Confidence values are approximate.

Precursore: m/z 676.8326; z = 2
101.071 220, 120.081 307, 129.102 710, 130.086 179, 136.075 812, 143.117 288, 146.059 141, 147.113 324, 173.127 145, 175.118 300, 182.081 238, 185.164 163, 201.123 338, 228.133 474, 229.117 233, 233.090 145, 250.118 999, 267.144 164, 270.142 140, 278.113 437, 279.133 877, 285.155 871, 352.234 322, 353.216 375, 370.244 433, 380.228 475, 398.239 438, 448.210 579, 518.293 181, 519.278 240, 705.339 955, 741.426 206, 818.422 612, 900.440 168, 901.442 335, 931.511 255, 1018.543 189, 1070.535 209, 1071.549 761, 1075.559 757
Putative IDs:
1) NYGSLIGEATAEK, probability 90%
Mods: none
Chemical formula: C58H93N15O22
Theoretical neutral mass: 1351.6620 Da
Share of listed intensity explained: 40%
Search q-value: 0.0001
Source protein: Cell shape-determining protein MreB (mreB, H9L4S9)
Protein's organism: Vibrio cholerae
Precursor neutral mass: 1351.651 Da
Stretches of unproven order: N1-Y2, G7-E8, A9-E12
Ions assigned: 129.10 y1-H2O; 130.09 y1-NH3; 136.08 imm. Y; 147.11 y1; 250.12 a2; 278.11 b2; 519.28 y5; 705.34 y7; 818.42 y8; 931.51 y9; 1018.54 y10; 1075.56 y11

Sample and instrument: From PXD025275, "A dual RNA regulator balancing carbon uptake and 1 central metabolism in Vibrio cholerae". Sampled organism(s): Vibrio cholerae O1 biovar El Tor str. N16961. Conditions of this sample: material: cell lysate immunoprecipitate; genotype: wild type with SPA-tagged vcdP over-expression plasmid; treatment: anti-FLAG pull-down; medium: LB; time: mid-log phase. Proteins were subjected to digestion with trypsin. The instrument in this experiment was Q Exactive Plus; ions were fragmented by HCD.